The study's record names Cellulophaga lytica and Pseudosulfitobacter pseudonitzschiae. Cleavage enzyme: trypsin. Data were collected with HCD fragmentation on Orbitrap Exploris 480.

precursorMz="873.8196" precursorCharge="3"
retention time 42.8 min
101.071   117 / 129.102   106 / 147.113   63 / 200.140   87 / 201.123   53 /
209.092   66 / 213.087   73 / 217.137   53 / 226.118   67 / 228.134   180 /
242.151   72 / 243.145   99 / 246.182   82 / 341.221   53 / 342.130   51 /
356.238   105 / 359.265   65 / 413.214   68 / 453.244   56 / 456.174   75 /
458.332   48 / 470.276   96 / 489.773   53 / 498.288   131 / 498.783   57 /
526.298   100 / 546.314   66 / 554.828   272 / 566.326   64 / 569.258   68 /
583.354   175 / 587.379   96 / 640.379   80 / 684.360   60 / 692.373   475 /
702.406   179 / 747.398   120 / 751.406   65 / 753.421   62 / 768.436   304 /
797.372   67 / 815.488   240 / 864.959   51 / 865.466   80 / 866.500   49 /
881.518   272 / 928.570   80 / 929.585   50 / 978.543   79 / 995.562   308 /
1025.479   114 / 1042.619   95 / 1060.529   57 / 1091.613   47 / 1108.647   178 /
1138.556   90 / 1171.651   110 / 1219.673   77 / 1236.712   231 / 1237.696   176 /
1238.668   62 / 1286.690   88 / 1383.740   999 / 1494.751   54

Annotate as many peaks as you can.
imm(Q): 101.071
y1-H2O: 129.102
y1: 147.113
IN-CO internal: 200.140
PD internal: 213.087
b2-NH3: 226.118
IN internal: 228.134
QI internal: 242.151
b2: 243.145
y2: 246.182
INL internal: 341.221
PDE internal: 342.130
y3: 359.265
NLGQ internal: 413.214
b4-NH3: 453.244
PDEN internal: 456.174
y4: 458.332
b4: 470.276
b9-NH3++: 489.773
b9++: 498.288
b10-NH3++: 546.314
b10++: 554.828
b5-NH3: 566.326
PDENL internal: 569.258
b5: 583.354
y5: 587.379
b6: 640.379
y12++: 692.373
y6: 702.406
y13-H2O++: 747.398
b7-NH3: 751.406
b7: 768.436
y7: 815.488
b8: 881.518
y8: 928.570
b9-NH3: 978.543
b9: 995.562
y9: 1042.619
b10-NH3: 1091.613
b10: 1108.647
y10: 1171.651
b11-NH3: 1219.673
b11: 1236.712
y11: 1286.690
y12: 1383.740
y13-NH3: 1494.751

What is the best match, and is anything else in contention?
NKINLGQINLQPDENLLDEVIVK [99%]

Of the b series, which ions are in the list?
b2, b4, b5, b6, b7, b8, b9, b10 and b11.